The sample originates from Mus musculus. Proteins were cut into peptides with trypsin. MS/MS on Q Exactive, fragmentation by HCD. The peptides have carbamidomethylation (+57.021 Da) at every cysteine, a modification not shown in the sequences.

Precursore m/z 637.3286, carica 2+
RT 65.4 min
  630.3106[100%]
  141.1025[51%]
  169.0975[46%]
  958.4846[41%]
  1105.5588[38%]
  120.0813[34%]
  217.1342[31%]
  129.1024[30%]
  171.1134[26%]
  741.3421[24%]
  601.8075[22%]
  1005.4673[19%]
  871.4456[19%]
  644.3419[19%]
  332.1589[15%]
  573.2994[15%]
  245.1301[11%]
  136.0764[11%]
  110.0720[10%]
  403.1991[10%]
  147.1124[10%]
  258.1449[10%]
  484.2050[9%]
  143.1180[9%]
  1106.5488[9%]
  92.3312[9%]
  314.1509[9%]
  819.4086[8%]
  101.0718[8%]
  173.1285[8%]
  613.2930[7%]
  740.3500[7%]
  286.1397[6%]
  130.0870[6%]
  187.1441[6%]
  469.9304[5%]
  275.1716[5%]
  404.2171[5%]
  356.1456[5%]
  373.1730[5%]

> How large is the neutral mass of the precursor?
Using (m/z − 1.00728) × 2, the mass is 1272.643 Da.

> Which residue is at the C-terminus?
K, that is, lysine.

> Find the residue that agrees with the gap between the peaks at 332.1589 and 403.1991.
Spacing 71.0402 -> alanine (A), residue mass 71.0371.

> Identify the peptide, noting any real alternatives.
AIM[+15.9949]AQLPQEEK (95%)

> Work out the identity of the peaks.
ion	m/z
y1	147.11
y5	630.31
y7	871.45
y10(2+)	601.81
b3	332.16
b4	403.20
b6	644.34
y1-H2O	129.10
y1-NH3	130.09
y2-H2O	258.14
b3-H2O	314.15
internal-PQEE	484.21
imm(Q)	101.07

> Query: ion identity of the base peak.
The ion at m/z 630.3106 is y5, corresponding to the last 5 residues (PQEEK), charge 1+.